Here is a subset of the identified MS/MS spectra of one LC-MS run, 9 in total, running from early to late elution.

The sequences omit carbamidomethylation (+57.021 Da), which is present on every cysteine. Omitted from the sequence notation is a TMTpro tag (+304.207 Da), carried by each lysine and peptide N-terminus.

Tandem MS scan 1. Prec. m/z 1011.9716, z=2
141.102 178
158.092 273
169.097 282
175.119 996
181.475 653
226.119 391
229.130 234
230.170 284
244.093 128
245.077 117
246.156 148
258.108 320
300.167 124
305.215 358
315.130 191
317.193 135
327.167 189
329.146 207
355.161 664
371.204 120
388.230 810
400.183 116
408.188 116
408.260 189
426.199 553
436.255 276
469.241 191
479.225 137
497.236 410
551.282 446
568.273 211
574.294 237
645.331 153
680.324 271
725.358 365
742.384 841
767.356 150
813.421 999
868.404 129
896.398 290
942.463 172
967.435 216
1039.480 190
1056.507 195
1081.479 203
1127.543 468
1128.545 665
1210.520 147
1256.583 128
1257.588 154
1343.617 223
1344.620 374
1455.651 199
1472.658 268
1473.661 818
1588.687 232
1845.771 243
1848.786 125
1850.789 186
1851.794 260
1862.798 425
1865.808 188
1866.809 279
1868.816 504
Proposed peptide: MDESEANEAPAGEAAAR
Conf.: 99%
Explained peaks:
175.119 y1
246.156 y2
317.193 y3
388.230 y4
574.294 y6
645.331 y7
742.384 y8
813.421 y9
942.463 y10
1056.507 y11
1127.543 y12
1256.583 y13
1343.617 y14
1472.658 y15
436.255 b1
551.282 b2
680.324 b3
767.356 b4
896.398 b5
967.435 b6
1081.479 b7
1210.520 b8
158.092 y1-NH3
229.130 y2-NH3
300.167 y3-NH3
371.204 y4-NH3
725.358 y8-NH3
1039.480 y11-NH3
408.260 a1
868.404 a5
141.102 AP-CO internal
169.097 AP internal
226.119 PAG internal
244.093 NE internal
245.077 DE internal
258.108 AGE internal
315.130 EAN internal
329.146 AGEA internal
355.161 PAGE internal
426.199 PAGEA internal
497.236 PAGEAA internal
305.215 tag ion
1257.588 y13 isotope

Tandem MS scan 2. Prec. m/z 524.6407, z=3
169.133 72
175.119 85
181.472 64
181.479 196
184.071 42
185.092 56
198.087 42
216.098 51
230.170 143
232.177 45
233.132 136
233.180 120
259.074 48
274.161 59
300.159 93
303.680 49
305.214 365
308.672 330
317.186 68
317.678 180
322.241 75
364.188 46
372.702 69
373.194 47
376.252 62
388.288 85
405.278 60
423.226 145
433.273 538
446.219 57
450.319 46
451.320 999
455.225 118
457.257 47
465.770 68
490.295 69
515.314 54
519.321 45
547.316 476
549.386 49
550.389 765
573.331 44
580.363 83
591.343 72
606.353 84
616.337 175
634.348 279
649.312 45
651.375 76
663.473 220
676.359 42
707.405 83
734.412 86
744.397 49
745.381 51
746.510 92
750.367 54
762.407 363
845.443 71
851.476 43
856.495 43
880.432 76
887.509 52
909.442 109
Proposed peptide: QNSQM(+15.99)IVK
Conf.: 99%
Explained peaks:
451.320 y1
550.389 y2
663.473 y3
433.273 b1
547.316 b2
634.348 b3
762.407 b4
909.442 b5
746.510 y4-CH4SO
616.337 b3-H2O
744.397 b4-H2O
745.381 b4-NH3
845.443 b5-CH4SO
405.278 a1
519.321 a2
606.353 a3
734.412 a4
198.087 SQ-H2O internal
216.098 SQ internal
305.214 tag ion

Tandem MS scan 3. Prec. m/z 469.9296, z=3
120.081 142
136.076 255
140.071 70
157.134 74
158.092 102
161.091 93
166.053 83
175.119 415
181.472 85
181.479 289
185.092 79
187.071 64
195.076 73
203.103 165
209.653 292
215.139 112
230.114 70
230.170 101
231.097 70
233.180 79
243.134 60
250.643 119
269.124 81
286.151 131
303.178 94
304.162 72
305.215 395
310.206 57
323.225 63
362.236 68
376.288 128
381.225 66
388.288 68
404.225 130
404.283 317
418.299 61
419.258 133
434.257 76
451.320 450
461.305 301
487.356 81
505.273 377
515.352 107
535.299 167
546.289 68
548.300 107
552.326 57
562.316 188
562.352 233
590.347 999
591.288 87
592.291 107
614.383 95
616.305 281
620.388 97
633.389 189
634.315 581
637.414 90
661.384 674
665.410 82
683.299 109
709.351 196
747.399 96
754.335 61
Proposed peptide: VGEAIETTQR
Conf.: 99%
Explained peaks:
175.119 y1
303.178 y2
404.225 y3
505.273 y4
634.315 y5
747.399 y6
404.283 b1
461.305 b2
590.347 b3
661.384 b4
158.092 y1-NH3
286.151 y2-NH3
616.305 y5-H2O
376.288 a1
562.352 a3
633.389 a4
185.092 TT-H2O internal
187.071 GE internal
203.103 TT internal
215.139 IE-CO internal
230.114 TQ internal
231.097 ET internal
243.134 IE internal
305.215 tag ion

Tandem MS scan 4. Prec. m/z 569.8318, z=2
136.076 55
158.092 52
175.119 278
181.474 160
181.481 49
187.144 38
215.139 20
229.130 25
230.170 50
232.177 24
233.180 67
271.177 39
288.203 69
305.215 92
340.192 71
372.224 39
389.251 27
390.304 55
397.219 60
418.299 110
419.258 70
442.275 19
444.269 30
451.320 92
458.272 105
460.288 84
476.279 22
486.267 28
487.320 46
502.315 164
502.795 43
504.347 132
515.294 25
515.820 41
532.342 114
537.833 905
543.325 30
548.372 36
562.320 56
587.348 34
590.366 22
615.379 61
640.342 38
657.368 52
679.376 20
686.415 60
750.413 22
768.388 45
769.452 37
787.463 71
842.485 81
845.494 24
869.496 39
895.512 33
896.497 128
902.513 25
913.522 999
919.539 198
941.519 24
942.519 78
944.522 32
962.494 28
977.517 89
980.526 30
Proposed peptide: LNM(+15.99)ATLR
Conf.: 99%
Explained peaks:
175.119 y1
288.203 y2
389.251 y3
460.288 y4
418.299 b1
532.342 b2
679.376 b3
750.413 b4
158.092 y1-NH3
271.177 y2-NH3
372.224 y3-NH3
442.275 y4-H2O
543.325 y5-CH4SO
657.368 y6-CH4SO
615.379 b3-CH4SO
686.415 b4-CH4SO
787.463 b5-CH4SO
390.304 a1
504.347 a2
537.833 precursor-CH4SO^2
305.215 tag ion

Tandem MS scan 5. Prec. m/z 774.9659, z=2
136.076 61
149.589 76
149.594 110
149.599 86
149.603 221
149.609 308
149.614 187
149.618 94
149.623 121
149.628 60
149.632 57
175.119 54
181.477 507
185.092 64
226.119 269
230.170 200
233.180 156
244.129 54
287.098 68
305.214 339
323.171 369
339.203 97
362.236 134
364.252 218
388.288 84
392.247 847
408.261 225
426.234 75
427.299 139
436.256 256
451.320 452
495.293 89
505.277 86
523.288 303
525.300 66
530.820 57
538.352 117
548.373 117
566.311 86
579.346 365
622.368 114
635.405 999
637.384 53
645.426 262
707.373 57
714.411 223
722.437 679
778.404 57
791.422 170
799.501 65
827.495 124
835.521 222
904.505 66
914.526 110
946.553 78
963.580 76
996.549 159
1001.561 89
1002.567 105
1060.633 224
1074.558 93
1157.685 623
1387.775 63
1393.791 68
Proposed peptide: SPPQISPSK
Conf.: 99%
Explained peaks:
451.320 y1
538.352 y2
635.405 y3
722.437 y4
835.521 y5
963.580 y6
1060.633 y7
530.820 y7^2
1157.685 y8
579.346 y8^2
392.247 b1
714.411 b4
827.495 b5
914.526 b6
946.553 y6-NH3
364.252 a1
799.501 a5
185.092 SP internal
226.119 PQ internal
323.171 PPQ internal
339.203 PQI internal
426.234 PQIS internal
436.256 PPQI internal
523.288 PPQIS internal
305.214 tag ion

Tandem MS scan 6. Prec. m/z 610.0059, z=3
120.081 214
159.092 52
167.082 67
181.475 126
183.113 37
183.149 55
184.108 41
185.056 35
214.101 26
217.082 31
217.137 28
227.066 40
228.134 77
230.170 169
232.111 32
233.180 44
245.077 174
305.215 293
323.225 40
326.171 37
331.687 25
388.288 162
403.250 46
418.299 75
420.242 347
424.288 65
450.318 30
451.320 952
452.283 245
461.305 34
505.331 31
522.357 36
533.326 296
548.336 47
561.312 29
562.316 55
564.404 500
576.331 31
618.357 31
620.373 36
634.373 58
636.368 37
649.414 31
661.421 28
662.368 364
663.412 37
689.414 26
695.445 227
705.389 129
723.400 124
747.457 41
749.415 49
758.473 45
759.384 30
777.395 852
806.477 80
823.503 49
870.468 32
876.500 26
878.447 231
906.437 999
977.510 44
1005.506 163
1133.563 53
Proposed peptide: DLEDEVQMLK
Conf.: 99%
Explained peaks:
451.320 y1
564.404 y2
695.445 y3
823.503 y4
420.242 b1
533.326 b2
662.368 b3
777.395 b4
906.437 b5
1005.506 b6
1133.563 b7
806.477 y4-NH3
759.384 b4-H2O
505.331 a2
634.373 a3
878.447 a5
977.510 a6
217.082 ED-CO internal
227.066 ED-H2O internal
228.134 VQ internal
245.077 ED internal
305.215 tag ion

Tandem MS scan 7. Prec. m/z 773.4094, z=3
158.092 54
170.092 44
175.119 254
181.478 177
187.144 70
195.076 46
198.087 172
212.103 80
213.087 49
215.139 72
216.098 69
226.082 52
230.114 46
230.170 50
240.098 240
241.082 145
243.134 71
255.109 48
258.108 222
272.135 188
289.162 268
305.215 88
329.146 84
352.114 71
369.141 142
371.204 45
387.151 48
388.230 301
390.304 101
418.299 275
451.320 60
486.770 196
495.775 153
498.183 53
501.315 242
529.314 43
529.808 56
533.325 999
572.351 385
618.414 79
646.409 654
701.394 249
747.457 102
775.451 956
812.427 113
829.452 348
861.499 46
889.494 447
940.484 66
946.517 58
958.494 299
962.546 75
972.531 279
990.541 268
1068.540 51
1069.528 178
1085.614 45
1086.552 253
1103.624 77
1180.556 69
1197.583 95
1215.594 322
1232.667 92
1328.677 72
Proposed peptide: IDLENTLEQEQEALVNR
Conf.: 99%
Explained peaks:
175.119 y1
289.162 y2
388.230 y3
501.315 y4
572.351 y5
701.394 y6
829.452 y7
958.494 y8
1086.552 y9
1215.594 y10
1328.677 y11
418.299 b1
533.325 b2
646.409 b3
775.451 b4
889.494 b5
990.541 b6
1103.624 b7
1232.667 b8
158.092 y1-NH3
272.135 y2-NH3
371.204 y3-NH3
812.427 y7-NH3
940.484 y8-H2O
1068.540 y9-H2O
1069.528 y9-NH3
1197.583 y10-H2O
972.531 b6-H2O
1085.614 b7-H2O
390.304 a1
618.414 a3
747.457 a4
861.499 a5
962.546 a6
187.144 TL-CO internal
198.087 NT-H2O internal
215.139 TL internal
216.098 NT internal
230.114 EQ-CO internal
240.098 EQ-H2O internal
243.134 LE internal
258.108 EQ internal
329.146 QEA internal
369.141 EQE-H2O internal
387.151 EQE internal
305.215 tag ion

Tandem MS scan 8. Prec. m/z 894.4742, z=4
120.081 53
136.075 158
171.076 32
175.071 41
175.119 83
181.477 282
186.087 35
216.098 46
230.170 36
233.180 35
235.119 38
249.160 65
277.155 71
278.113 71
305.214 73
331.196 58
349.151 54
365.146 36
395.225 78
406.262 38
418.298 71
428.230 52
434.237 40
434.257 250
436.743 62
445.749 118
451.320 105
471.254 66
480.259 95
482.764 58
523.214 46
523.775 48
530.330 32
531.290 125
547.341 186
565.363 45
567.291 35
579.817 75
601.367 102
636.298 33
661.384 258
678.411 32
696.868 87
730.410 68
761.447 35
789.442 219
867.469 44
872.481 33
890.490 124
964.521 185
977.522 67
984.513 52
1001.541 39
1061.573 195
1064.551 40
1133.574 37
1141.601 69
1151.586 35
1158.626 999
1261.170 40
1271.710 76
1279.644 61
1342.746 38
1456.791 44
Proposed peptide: ELNQTSSSQLYLLSSYNALPPPHEALLER
Conf.: 99%
Explained peaks:
175.119 y1
530.330 y4
601.367 y5
730.410 y6
867.469 y7
434.237 y7^2
964.521 y8
482.764 y8^2
1061.573 y9
531.290 y9^2
1158.626 y10
579.817 y10^2
1271.710 y11
1342.746 y12
1456.791 y13
434.257 b1
547.341 b2
661.384 b3
789.442 b4
890.490 b5
977.522 b6
1064.551 b7
1151.586 b8
1279.644 b9
1141.601 y10-NH3
1001.541 y18-H2O^2
872.481 b5-H2O
1133.574 b8-H2O
406.262 a1
761.447 a4
175.071 SS internal
186.087 NA internal
216.098 SQ internal
235.119 PH internal
249.160 LY-CO internal
277.155 LY internal
278.113 YN internal
349.151 YNA internal
365.146 SYN internal
136.075 Imm-Y
305.214 tag ion

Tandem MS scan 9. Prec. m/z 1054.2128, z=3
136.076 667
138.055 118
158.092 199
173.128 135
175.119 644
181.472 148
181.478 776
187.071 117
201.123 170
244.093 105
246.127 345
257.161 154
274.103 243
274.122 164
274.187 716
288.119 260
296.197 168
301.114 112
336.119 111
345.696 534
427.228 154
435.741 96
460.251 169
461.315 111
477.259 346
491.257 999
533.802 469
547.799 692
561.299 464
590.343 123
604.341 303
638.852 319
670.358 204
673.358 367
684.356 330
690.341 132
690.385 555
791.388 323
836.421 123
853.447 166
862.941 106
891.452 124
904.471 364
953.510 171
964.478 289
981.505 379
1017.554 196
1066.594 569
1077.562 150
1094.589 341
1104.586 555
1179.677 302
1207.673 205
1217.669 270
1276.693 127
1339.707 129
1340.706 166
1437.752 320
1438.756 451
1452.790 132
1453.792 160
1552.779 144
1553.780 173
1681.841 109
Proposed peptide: RNDYQLICIQDGYLSLLTETGEVR
Conf.: 99%
Explained peaks:
175.119 y1
274.187 y2
460.251 y4
561.299 y5
690.341 y6
791.388 y7
904.471 y8
1017.554 y9
1104.586 y10
1217.669 y11
1437.752 y13
1552.779 y14
461.315 b1
690.385 b3
345.696 b3^2
853.447 b4
427.228 b4^2
981.505 b5
491.257 b5^2
1094.589 b6
547.799 b6^2
1207.673 b7
604.341 b7^2
684.356 b8^2
158.092 y1-NH3
257.161 y2-NH3
673.358 b3-NH3
836.421 b4-NH3
964.478 b5-NH3
1077.562 b6-NH3
953.510 a5
1066.594 a6
1179.677 a7
173.128 LS-CO internal
187.071 GE internal
201.123 LS internal
244.093 QD internal
246.127 IC-CO internal
274.122 IC internal
288.119 ETG internal
301.114 QDG internal
336.119 DGY internal
136.076 Imm-Y
1438.756 y13 isotope
1553.780 y14 isotope

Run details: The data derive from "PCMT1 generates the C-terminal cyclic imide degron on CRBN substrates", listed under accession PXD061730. Species in the dataset: Homo sapiens and Mus musculus. Conditions of this sample: run type: fraction series; material: hippocampus; tmt channels: wild type and Crbn knockout mice (4 each); fraction: 14. Protein cleavage by trypsin. The measurements used Orbitrap Eclipse as the mass spectrometer and HCD for fragmentation.